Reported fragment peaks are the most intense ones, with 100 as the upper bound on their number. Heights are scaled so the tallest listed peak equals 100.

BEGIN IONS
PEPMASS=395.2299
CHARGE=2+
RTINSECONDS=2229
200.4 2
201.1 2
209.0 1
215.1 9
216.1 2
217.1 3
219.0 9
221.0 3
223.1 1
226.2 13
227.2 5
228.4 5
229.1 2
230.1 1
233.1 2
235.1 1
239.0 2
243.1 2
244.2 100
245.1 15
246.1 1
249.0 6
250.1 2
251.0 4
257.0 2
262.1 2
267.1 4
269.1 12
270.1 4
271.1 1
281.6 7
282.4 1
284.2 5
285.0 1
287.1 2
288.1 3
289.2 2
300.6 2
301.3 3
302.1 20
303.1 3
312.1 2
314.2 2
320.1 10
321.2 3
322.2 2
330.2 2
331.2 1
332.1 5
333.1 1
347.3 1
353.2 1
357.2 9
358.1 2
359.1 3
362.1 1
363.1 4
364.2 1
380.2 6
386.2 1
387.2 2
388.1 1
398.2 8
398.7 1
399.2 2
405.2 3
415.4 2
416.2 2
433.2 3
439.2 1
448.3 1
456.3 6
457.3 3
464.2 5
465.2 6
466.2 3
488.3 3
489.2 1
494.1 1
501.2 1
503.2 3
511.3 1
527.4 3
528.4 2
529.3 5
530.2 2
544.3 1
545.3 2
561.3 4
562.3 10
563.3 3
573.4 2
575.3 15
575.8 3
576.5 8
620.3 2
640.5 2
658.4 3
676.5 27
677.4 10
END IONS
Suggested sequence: ITSMLPK
Match confidence: very high
Bond coverage: 5 of 6 | Neutral mass: 788.445 Da
Ions assigned: 244.2 y2; 357.2 y3; 488.3 y4; 575.3 y5; 676.5 y6; 215.1 b2; 302.1 b3; 433.2 b4; 226.2 y2-H2O; 284.2 b3-H2O; 358.1 y3 13C; 677.4 y6 13C

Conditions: Origin (species): Arabidopsis thaliana. Recorded for this sample: genotype: DCS6 overexpression (YFP tag); treatment: immunoprecipitation bait DCS6 (YFP tag). The protease used was trypsin. Precursors were fragmented using HCD; instrument: Orbitrap Fusion. Fragment m/z values are accurate only to about 0.5.